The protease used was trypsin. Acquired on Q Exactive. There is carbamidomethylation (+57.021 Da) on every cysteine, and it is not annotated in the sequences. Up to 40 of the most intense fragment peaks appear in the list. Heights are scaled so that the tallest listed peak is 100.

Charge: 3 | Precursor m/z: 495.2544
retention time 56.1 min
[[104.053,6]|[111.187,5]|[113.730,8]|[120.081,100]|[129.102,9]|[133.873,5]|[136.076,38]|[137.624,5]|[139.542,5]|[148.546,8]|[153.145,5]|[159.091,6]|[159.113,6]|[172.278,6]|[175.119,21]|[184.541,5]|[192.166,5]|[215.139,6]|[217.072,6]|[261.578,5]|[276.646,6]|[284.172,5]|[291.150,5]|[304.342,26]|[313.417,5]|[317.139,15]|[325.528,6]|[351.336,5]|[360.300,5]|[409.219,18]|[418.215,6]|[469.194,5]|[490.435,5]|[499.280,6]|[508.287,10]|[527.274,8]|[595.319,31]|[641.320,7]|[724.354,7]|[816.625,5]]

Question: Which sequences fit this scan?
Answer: RCPINTFSVYAR, 99%

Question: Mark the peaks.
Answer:
120.081  Imm-F
136.076  Imm-Y
175.119  y1
317.139  b2
409.219  y3
499.280  a4
508.287  y4
527.274  b4
595.319  y5
641.320  b5
724.354  b6-H2O

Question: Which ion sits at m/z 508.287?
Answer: m/z 508.287 is labelled y4, which refers to the last 4 residues (VYAR), charge 1+.

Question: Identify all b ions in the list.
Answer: b2, b4 and b5.